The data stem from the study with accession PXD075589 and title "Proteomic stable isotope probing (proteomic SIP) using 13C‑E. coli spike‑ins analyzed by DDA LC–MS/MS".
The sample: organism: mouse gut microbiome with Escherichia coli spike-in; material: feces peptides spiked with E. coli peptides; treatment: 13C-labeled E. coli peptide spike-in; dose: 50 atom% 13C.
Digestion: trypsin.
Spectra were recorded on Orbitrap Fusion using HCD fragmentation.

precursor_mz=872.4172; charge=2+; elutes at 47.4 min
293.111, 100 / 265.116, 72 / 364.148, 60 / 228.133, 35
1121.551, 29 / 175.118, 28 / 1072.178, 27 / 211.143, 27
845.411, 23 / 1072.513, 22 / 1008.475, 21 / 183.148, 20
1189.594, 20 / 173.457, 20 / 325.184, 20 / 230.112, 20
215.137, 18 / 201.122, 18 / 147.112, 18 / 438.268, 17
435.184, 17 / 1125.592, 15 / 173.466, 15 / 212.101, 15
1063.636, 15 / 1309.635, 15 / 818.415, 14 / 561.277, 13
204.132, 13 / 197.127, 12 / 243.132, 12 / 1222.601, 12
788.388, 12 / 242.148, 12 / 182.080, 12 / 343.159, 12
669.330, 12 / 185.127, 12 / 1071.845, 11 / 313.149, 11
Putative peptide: YEAASTIYGPHTLSAY
P(correct): 85%
Other possibilities: YEAASTLYGPHTLSAY - 15%
PTMs: none | Formula: C80H114N18O26 | Monoisotopic mass: 1742.8152 Da | Precursor error: +2.7 ppm | Share of listed intensity explained: 53% | Backbone bonds with an ion: 9 of 15 | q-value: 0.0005
Assignments under the best match:
ion	m/z
y1	182.08
TI-H2O internal	197.13
LS internal	201.12
AAS-H2O internal	212.10
TI internal	215.14
AAS internal	230.11
a2	265.12
b2	293.11
b3	364.15
b4	435.18
y10²⁺	561.28
y7	788.39
y8	845.41
y9	1008.48
y10	1121.55
y11	1222.60
y12	1309.64